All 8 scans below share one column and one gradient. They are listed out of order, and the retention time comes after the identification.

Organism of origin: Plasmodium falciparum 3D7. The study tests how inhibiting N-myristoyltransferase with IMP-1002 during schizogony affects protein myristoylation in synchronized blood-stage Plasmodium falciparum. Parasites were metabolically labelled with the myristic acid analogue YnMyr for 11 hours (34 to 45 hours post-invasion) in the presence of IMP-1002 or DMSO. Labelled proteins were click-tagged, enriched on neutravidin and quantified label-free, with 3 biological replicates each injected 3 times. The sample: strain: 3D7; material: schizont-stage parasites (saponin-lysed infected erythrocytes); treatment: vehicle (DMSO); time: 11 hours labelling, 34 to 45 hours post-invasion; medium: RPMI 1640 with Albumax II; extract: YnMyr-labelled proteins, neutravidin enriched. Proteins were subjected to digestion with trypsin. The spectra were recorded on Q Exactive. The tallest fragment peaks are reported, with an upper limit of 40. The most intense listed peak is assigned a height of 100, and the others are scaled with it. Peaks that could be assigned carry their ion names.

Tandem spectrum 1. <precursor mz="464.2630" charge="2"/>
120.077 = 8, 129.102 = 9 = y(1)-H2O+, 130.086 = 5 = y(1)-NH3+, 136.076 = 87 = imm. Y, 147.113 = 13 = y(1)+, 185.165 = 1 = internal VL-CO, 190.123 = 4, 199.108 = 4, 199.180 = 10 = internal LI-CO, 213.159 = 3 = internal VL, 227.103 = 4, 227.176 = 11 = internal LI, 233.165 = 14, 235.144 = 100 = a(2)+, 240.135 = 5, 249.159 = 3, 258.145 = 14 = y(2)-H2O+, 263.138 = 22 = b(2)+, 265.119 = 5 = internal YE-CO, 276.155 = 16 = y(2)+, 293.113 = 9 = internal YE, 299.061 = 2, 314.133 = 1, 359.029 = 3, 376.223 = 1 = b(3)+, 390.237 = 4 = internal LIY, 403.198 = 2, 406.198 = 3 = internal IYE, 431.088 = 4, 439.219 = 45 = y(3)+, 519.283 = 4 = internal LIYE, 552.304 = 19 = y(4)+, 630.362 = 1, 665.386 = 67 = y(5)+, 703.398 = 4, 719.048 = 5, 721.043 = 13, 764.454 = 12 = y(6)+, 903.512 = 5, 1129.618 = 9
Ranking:
  YVLIYEK (99%)
Recorded at 43.8 min

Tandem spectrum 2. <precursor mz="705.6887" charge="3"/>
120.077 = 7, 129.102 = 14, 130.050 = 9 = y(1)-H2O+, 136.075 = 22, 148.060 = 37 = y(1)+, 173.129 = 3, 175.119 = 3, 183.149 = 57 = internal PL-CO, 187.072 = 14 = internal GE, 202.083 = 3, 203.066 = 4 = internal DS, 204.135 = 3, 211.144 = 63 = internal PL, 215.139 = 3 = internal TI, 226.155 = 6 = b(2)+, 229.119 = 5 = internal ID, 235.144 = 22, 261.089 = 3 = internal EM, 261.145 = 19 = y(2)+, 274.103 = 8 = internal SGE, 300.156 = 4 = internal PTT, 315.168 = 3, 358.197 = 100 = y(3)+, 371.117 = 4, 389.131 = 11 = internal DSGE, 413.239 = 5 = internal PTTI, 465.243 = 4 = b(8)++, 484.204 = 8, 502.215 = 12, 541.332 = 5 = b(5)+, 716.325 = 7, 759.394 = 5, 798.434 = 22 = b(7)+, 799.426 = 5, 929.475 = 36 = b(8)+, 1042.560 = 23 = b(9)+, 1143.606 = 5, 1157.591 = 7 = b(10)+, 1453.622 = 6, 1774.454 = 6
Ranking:
  KPTTIQEMIDSGEIDVPLE (99%)
Recorded at 84.5 min

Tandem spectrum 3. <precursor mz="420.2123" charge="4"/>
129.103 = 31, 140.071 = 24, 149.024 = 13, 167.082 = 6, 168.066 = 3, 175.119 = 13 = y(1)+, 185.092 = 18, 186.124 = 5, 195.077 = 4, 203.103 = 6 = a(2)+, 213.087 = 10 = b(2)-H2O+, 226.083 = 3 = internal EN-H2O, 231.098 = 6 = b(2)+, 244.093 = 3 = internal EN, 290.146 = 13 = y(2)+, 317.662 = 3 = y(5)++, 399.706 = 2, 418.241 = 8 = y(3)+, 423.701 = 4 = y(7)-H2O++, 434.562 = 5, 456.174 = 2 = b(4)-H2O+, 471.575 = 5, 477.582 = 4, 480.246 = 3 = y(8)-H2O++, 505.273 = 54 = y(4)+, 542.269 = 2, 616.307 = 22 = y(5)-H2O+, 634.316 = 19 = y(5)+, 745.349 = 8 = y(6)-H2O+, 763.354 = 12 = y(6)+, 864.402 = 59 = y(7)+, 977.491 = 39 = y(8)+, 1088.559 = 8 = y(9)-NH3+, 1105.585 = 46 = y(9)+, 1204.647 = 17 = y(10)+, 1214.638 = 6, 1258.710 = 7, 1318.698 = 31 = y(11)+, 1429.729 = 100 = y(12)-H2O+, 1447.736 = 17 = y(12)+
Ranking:
  ETENVKITEESKDR (99%)
Recorded at 17.4 min

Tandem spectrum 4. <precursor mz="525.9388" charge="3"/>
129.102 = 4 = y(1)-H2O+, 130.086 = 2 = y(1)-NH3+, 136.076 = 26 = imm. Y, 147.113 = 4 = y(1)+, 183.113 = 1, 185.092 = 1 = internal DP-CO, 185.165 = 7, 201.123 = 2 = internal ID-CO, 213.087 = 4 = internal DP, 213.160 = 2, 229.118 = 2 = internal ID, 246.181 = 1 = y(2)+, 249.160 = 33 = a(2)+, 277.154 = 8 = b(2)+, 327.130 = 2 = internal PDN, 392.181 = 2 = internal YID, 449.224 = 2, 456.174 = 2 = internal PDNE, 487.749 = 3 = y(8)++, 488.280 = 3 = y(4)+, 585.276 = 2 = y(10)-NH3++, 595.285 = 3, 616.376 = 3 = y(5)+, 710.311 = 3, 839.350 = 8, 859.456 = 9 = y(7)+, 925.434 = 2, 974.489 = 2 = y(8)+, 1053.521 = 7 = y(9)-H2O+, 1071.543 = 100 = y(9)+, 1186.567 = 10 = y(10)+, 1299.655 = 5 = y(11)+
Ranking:
  LYIDPDNEKNQVK (99%)
Recorded at 31.4 min

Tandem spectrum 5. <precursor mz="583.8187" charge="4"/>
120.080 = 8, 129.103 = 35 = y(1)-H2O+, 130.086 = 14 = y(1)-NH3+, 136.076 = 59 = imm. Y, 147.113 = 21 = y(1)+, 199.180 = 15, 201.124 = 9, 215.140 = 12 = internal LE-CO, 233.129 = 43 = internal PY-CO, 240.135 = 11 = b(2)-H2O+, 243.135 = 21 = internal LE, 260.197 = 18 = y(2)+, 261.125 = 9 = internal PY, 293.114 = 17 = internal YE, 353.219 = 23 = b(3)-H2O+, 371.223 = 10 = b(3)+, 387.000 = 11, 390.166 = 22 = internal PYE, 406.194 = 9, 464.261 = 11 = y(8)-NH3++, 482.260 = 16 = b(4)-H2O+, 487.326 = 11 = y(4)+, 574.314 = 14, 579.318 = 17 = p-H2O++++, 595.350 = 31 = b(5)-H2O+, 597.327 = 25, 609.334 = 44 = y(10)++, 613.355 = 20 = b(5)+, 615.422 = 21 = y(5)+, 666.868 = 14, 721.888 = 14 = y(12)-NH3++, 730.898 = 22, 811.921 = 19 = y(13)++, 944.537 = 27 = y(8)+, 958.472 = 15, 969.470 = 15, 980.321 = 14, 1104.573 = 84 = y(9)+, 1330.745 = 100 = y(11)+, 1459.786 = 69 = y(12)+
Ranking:
  EKLELPYELLC[Carbamidomethyl]DVDKNLLK (99%)
Recorded at 93.8 min

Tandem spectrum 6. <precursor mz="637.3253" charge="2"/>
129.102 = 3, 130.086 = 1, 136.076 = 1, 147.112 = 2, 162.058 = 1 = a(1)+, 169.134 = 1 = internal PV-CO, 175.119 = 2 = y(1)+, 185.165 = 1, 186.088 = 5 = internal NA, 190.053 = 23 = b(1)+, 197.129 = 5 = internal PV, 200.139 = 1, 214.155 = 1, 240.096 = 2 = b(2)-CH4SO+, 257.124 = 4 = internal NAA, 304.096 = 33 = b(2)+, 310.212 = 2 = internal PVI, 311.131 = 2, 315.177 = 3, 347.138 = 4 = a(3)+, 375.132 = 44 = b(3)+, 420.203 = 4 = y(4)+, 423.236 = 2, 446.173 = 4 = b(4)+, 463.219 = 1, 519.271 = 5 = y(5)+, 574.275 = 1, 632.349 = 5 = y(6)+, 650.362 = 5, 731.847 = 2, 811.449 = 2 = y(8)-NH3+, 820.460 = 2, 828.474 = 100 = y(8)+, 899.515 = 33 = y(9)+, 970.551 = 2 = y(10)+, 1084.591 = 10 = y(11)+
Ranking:
  [Acetyl]-M[Oxidation]NAAPVIVGGMR (99%)
Recorded at 60.1 min

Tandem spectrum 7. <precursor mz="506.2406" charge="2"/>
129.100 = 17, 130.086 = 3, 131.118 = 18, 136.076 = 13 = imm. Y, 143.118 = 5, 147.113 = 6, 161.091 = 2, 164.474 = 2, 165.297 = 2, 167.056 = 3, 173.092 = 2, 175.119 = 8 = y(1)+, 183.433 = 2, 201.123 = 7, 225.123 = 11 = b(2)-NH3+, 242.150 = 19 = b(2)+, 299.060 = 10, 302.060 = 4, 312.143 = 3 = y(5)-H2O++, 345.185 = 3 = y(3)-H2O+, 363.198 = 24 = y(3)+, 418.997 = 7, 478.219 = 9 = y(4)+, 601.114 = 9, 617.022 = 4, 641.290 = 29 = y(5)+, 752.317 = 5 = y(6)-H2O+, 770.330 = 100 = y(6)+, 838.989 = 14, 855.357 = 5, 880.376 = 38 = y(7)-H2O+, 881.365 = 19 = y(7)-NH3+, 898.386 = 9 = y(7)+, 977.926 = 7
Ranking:
  IQEYDTSR (99%)
Recorded at 19.7 min

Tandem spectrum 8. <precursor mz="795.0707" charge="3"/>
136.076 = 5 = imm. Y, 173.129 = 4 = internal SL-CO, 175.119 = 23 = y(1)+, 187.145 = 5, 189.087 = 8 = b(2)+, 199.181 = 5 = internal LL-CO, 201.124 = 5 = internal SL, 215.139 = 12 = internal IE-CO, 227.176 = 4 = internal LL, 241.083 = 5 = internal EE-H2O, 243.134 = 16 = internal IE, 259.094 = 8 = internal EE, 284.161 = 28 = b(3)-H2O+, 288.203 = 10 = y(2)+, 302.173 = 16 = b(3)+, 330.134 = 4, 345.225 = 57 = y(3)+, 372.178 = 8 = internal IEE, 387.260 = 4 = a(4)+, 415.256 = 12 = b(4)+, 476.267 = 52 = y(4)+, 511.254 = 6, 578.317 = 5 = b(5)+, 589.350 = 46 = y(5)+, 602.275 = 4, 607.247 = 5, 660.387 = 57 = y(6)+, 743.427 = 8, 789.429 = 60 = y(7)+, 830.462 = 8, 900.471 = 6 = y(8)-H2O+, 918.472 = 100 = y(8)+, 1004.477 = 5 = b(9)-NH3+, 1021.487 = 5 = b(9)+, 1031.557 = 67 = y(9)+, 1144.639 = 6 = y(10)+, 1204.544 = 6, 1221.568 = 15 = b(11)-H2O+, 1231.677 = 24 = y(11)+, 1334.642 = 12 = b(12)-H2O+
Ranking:
  TSLLYNNNTMSIIEEALMGIR (99%)
Recorded at 103.9 min